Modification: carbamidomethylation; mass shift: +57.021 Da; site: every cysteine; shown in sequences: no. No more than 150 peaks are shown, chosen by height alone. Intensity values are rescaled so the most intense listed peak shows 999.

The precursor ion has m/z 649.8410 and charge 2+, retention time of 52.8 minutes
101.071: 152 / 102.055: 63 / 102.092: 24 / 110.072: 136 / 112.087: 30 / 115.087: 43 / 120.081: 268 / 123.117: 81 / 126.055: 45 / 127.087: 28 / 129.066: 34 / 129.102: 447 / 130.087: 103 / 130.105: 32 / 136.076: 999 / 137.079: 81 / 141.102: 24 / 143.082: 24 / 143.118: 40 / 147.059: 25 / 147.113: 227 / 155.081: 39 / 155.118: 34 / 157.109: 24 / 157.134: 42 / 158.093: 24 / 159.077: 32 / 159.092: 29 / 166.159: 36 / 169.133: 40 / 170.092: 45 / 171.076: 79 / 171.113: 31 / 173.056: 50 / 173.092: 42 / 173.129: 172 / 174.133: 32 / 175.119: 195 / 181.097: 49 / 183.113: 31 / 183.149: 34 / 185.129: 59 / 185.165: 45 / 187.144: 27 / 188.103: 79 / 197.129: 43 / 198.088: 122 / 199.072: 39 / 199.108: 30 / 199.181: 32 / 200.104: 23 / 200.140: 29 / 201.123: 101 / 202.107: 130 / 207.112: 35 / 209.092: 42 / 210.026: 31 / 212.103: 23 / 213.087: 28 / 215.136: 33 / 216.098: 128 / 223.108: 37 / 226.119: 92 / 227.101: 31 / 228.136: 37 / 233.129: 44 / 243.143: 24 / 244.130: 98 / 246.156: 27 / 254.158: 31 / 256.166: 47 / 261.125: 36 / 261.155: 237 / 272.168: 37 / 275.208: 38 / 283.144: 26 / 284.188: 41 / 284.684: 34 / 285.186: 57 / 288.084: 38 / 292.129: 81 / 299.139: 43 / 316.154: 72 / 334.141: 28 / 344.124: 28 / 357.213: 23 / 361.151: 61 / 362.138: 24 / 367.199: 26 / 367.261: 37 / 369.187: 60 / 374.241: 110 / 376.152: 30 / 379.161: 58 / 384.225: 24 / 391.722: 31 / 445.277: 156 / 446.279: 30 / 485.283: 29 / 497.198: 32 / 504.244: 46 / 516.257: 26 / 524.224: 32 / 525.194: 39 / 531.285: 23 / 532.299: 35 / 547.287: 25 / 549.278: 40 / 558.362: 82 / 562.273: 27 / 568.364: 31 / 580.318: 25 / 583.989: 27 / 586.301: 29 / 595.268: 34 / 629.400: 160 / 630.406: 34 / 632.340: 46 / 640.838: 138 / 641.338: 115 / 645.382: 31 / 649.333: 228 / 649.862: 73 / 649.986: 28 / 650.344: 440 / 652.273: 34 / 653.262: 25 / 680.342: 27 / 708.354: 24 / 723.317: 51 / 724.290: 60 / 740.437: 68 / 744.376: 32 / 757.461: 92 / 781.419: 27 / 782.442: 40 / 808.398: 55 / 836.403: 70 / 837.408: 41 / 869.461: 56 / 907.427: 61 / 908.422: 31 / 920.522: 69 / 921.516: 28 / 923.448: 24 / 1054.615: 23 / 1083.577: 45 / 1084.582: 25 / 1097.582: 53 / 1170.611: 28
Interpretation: QSYYQALALNK
Confidence: very strong
Intensity explained: 48% | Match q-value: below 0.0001 | Protein: Uncharacterized protein (Esi_0005_0249, D8LNW4) | Residues: 199-209 | Protein's organism: Ectocarpus siliculosus | Residues the ladder does not order: none
Labelled peaks:
136.076	imm. Y
129.102	y1-18
261.155	y2
147.113	y1
629.400	y6
445.277	y4
101.071	a1
640.838	precursor-18^2
216.098	b2
198.088	b2-18
641.338	precursor-18^2 iso1
374.241	y3
130.087	y1-17
244.130	y2-17
757.461	y7
558.362	y5
137.079	imm. Y iso1
292.129	int(YQ)
188.103	a2
836.403	b7-18
920.522	y8
740.437	y7-17
361.151	b3-18
907.427	b8-18
724.290	b6-17
185.129	int(AL)
379.161	b3
723.317	b6-18
256.166	int(ALA)
1083.577	y9
157.134	int(AL-28)
837.408	b7-18 iso1
525.194	b4-17
199.072	b2-17
228.136	int(LN)
652.273	b5-18
630.406	y6 iso1
130.105	y1-18 iso1
446.279	y4 iso1
200.140	int(LN-28)
1170.611	y10
1084.582	y9 iso1
653.262	b5-17
362.138	b3-17
384.225	int(QALA)
200.104	int(QA)
357.213	y3-17

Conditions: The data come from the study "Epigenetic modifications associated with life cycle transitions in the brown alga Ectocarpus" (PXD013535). Origin (species): Ectocarpus siliculosus. Sample conditions: strain: Ec32; material: histones from isolated nuclei; extract: acid-extracted histones, SDS-PAGE gel band, protease digest. Protease for the digest: trypsin. Instrument: Q Exactive HF-X; fragmentation: HCD.